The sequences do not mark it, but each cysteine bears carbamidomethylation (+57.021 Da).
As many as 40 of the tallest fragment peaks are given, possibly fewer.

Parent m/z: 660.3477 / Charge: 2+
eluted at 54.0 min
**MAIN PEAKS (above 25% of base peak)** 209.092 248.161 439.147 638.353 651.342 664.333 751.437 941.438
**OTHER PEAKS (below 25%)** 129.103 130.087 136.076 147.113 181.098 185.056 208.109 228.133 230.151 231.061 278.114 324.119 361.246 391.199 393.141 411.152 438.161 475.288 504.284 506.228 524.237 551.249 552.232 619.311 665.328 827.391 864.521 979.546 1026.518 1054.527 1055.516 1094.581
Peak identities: b4-NH3 at 439.147; y5 at 638.353; b8-H2O at 941.438; precursor-H2O²⁺ at 651.342; y6 at 751.437; y2 at 248.161; b6-H2O at 664.333; b2-NH3 at 209.092; int YN at 278.114; b5-NH3 at 552.232; y4 at 475.288; y1-H2O at 129.103; b9-H2O at 1054.527; y1 at 147.113; b7-H2O at 827.391; int IYN at 391.199; b4-H2O at 438.161; y9 at 1094.581; y7 at 864.521; y3 at 361.246; b3-NH3 at 324.119; y2-H2O at 230.151; y1-NH3 at 130.087; int DD at 231.061; b2-H2O at 208.109; imm. Y at 136.076; b5-H2O at 551.249; y8 at 979.546; b9-NH3 at 1055.516; int LIYN at 504.284; int NI at 228.133
Best candidate: QPDDLIYNITK (99%)
Mods: none
Molecular formula: C59H94N14O20
Calculated mass: 1318.6769 Da
Error: +3.0 ppm
Bonds covered: 9 of 10
Species: Brucella abortus
Neutral mass: 1318.681 Da
Residues the ladder does not order: Q1-P2

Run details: Sample from Brucella abortus. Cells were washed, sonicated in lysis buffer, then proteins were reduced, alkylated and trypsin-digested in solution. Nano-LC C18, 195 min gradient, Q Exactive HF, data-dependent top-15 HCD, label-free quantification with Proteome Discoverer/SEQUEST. Sample conditions: strain: 104-M; material: cells. The protease used was trypsin.